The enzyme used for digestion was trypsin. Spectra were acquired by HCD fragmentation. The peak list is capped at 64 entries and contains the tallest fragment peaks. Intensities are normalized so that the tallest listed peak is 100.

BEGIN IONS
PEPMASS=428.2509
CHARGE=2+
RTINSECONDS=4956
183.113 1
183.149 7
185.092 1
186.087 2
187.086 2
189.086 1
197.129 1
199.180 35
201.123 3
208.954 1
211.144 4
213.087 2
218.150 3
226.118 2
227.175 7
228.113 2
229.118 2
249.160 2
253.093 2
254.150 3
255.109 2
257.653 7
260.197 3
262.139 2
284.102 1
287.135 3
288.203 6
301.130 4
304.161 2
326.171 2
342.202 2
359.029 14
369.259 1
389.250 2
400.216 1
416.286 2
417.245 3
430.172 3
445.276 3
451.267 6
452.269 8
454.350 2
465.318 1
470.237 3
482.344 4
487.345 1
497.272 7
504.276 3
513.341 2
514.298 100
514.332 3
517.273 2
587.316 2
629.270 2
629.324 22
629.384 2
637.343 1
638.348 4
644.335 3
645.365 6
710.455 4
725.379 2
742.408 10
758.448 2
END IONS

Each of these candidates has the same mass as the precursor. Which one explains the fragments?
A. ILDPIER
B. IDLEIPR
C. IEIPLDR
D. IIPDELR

Select A (ILDPIER).

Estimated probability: 0.99
Fragment annotation: {"y2": 304.161, "y3": 417.245, "y4": 514.298, "y4++": 257.653, "y5": 629.324, "y6": 742.408, "b2": 227.175, "b3": 342.202, "y2-NH3": 287.135, "y3-NH3": 400.216, "y4-NH3": 497.272, "y6-NH3": 725.379, "a2": 199.180, "internal PI-CO": 183.149, "internal DP-CO": 185.092, "internal LD-CO": 201.123, "internal PI": 211.144, "internal DP": 213.087, "internal LD": 229.118, "internal LDP": 326.171}